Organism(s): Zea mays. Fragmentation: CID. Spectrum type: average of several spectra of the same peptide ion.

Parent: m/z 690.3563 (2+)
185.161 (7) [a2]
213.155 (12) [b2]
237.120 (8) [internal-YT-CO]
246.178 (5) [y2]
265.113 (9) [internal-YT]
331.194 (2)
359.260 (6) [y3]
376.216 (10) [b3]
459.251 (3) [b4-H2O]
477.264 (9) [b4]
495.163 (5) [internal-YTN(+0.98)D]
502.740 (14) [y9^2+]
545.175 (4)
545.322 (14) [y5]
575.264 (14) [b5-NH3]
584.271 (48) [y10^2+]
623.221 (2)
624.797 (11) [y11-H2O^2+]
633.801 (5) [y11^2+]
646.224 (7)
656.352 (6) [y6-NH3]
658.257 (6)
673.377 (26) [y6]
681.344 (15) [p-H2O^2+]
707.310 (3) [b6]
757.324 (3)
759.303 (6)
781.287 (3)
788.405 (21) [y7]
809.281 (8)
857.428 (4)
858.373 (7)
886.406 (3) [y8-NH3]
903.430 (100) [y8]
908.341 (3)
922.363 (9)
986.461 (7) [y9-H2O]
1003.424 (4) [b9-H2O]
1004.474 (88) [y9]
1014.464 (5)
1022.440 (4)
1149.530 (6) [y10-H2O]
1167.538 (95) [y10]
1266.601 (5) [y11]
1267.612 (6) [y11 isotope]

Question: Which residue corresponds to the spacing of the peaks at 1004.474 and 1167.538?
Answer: Gap 163.064: tyrosine (Y), residue mass 163.063.

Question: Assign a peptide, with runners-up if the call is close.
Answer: LVYTN(+0.98)DQGEIVK
Match probability: 99%